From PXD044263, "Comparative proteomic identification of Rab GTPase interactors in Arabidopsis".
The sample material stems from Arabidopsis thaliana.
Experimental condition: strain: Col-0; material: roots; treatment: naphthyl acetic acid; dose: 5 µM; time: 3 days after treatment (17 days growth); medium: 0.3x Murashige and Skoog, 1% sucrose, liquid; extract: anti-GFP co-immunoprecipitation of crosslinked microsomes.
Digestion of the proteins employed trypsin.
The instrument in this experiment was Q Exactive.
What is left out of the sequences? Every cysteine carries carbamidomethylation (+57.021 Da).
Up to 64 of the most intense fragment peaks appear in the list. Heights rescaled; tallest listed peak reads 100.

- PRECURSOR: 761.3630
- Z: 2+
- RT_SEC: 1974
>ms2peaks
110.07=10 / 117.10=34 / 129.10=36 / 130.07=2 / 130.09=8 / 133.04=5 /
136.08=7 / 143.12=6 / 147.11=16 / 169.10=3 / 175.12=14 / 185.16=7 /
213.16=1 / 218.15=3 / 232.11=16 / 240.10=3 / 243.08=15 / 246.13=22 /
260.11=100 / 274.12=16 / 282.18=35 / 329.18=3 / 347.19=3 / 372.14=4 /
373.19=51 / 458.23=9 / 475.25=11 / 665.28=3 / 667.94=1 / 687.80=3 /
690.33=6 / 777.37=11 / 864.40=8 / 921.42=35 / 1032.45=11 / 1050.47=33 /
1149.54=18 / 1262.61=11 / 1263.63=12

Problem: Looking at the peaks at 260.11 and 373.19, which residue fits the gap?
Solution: That is a gap of 113.08, so it matches leucine or isoleucine (L/I) (residue mass 113.08).

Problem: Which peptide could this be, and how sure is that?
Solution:
  VCLVEGSSSQQEAK: confident, 99%

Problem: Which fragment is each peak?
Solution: 260.11 (b2) | 373.19 (b3) | 129.10 (y1-H2O) | 921.42 (y9) | 1050.47 (y10) | 246.13 (internal CL-CO) | 1149.54 (y11) | 274.12 (internal CL) | 232.11 (a2) | 147.11 (y1) | 1032.45 (y10-H2O) | 1262.61 (y12) | 475.25 (y4) | 777.37 (y7) | 458.23 (y4-NH3) | 130.09 (y1-NH3) | 864.40 (y8) | 185.16 (internal LV-CO) | 690.33 (y6) | 133.04 (imm. C(cam)) | 347.19 (y3) | 329.18 (y3-H2O) | 218.15 (y2) | 213.16 (internal LV)

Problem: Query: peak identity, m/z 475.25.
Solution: The peak at m/z 475.25 is assigned to y4, which represents the last 4 residues (QEAK), charge 1+.

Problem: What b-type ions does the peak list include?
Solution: b2 and b3.

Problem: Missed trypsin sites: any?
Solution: None.

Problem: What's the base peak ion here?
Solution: m/z 260.11 is b2: the first 2 residues (VC), charge 1+.